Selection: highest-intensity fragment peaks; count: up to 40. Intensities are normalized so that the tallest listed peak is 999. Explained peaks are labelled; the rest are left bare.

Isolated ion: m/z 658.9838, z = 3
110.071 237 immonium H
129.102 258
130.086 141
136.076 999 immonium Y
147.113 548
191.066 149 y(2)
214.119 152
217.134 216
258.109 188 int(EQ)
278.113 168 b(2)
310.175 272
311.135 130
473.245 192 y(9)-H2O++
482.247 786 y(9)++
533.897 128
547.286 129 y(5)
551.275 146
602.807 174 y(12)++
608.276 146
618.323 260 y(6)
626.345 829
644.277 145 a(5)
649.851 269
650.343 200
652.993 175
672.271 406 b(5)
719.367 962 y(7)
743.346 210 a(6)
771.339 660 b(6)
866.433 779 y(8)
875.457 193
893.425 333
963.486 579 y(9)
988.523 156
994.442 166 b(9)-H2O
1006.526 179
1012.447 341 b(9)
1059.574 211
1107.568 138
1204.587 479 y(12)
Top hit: YNEQHVPGSPFTARVTGD 0.99
Elemental formula: C86H127N25O29
Share of listed intensity explained: 62%
Protein match: Filamin-A (FLNA, P21333)
Residues: 1938-1955
Taxon: Homo sapiens
Precursor neutral mass: 1973.930 Da

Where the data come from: The sample was prepared from Homo sapiens. Spectra were acquired by HCD fragmentation.